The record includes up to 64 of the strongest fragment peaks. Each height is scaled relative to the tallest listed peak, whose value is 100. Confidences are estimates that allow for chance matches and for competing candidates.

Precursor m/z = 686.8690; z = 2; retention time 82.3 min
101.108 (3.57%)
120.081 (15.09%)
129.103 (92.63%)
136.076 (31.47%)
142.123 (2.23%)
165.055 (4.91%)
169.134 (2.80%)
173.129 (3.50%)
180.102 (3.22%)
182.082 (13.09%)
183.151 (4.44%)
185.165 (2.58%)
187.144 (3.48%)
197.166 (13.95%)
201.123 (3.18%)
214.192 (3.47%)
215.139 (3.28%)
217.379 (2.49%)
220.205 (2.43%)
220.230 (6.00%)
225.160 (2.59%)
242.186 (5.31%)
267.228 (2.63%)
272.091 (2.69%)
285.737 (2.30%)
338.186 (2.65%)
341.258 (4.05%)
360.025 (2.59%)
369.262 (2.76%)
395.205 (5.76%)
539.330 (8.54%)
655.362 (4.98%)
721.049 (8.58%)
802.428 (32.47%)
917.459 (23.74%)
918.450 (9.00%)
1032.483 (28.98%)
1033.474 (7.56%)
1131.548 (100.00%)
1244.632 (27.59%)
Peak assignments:
a1: 101.108
imm. F: 120.081
imm. Y: 136.076
y1: 182.082
a2: 214.192
b2-NH3: 225.160
b2: 242.186
y2: 338.186
b3: 341.258
y3: 395.205
y5: 655.362
y6: 802.428
y7: 917.459
y8: 1032.483
y9: 1131.548
y10: 1244.632
Leading candidate: KIVDDFFIGRY
Confidence in the match: secure
PTMs: none; Elemental formula: C66H97N15O17; Error: +3.5 ppm; Intensity explained: 61%; Backbone bonds with an ion: 9 of 10; From protein: Transmembrane protein 218 (TMEM218, A2RU14); Residues: 71-81; Observed mass: 1371.723 Da; Residues whose order the peaks leave open: F7-I8

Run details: The biological source of the sample is Homo sapiens. Sample conditions: extract: MHC class I immunoprecipitated peptides. Keep in mind that nobody digested this sample with a protease before measuring it. Acquisition was done on orbitrap.